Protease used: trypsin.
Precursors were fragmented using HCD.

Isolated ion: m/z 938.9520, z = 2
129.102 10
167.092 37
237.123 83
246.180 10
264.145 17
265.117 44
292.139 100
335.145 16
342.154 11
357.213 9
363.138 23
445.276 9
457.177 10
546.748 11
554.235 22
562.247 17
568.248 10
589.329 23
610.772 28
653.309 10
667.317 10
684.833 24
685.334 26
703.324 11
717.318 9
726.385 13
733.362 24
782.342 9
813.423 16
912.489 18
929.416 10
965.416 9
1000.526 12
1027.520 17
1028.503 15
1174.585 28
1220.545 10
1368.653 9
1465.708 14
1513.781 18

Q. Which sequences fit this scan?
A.
1. TYFPH(+57.02)FDVSHGSAQVK (90%)

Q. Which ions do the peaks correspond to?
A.
129.102  y1-H2O
237.123  a2
246.180  y2
264.145  internal PH(+57.02)-CO
265.117  b2
292.139  internal PH(+57.02)
342.154  internal H(+57.02)F
357.213  y3-NH3
445.276  y4
554.235  internal PH(+57.02)FD
589.329  y6
684.833  y12++
685.334  y12++ 13C
703.324  b5
726.385  y7
733.362  y13++
813.423  y8
912.489  y9
965.416  b7
1027.520  y10
1174.585  y11
1368.653  y12
1465.708  y13

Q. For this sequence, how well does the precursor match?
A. Taking 938.9525 as the calculated m/z, the error equals -0.5 ppm.

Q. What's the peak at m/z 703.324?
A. m/z 703.324 corresponds to b5, i.e. the first 5 residues (TYFPH), charge 1+.

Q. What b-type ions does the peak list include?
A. b2, b5 and b7.

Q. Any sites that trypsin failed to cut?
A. There are none.